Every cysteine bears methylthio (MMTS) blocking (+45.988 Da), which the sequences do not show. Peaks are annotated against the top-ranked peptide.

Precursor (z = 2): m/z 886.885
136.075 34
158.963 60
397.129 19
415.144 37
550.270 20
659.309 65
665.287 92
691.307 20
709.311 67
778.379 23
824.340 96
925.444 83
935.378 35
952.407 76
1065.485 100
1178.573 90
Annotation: y(6) 550.270 | y(7) 665.287 | y(8) 778.379 | y(9) 925.444
Assignment: DNSSEESVFLN(+0.98)GMAGSK
ID confidence: very likely, 90%
Chemical formula: C72H113N19O31S | Calculated mass: 1771.7571 Da | Share of listed intensity explained: 24% | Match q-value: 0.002 | From protein: Phosphoribosylformylglycinamidine synthase (ADE6, P38972) | Species: Saccharomyces cerevisiae

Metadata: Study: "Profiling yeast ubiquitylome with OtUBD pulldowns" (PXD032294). The sample material stems from Saccharomyces cerevisiae. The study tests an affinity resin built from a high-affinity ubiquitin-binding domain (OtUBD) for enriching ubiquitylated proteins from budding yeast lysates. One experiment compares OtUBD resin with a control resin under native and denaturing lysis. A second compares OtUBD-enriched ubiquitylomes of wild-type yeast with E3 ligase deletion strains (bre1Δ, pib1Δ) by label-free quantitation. Sample conditions: material: whole cell lysate, affinity pulldown eluate; medium: YPD; time: mid-exponential phase. The digest was prepared with trypsin. The instrument was Q Exactive.